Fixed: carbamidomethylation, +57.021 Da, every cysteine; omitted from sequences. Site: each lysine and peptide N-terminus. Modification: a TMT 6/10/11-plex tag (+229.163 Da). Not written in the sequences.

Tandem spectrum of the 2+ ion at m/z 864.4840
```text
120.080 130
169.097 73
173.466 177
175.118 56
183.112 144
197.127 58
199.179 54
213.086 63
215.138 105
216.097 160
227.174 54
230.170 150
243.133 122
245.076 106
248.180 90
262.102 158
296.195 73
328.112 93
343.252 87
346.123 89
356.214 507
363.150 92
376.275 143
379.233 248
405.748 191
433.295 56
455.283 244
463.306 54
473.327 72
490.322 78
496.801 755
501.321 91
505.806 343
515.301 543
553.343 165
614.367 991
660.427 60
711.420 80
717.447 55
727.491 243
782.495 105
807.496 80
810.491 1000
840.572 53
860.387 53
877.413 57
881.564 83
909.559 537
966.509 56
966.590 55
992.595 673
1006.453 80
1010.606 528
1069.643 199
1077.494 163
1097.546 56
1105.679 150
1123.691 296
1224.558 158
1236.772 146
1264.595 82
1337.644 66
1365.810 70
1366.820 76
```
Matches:
* LGDVPVVTLLETNE	firm, 99%
Mods: only the fixed ones
Elemental formula: C74[13C]4H131N16[15N]O26
Calculated monoisotopic mass: 1726.9556 Da
Precursor mass error: -1.2 ppm
Share of listed intensity explained: 60%
Bonds covered: 11 of 13
Neutral mass: 1726.953 Da
Assignments: 197.13 int. VP, 199.18 int. LL-CO, 215.14 int. TL, 216.10 int. TN, 227.17 int. LL, 230.17 whole tag, 243.13 int. LE, 245.08 y2-NH3, 262.10 y2, 296.20 int. VPV, 343.25 b1, 346.12 y3-NH3, 356.21 int. LLE, 363.15 y3, 515.30 b3, 614.37 b4, 711.42 b5, 782.50 a6, 810.49 b6, 881.56 a7, 909.56 b7, 992.60 b8-H2O, 1010.61 b8, 1105.68 b9-H2O, 1123.69 b9, 1236.77 b10, 1365.81 b11, 1366.82 b11 M+1

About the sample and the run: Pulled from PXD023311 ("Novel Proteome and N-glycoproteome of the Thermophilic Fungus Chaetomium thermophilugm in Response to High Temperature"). Biological source: Thermochaetoides thermophila. Recorded for this sample: strain: CGMCC 3.17990; material: mycelium; medium: CCM medium; time: 3 days growth; temperature: 30, 50 and 55 °C mixed in one TMT set; fraction: 12. Protease used: trypsin. Measured on Q Exactive Plus (HCD).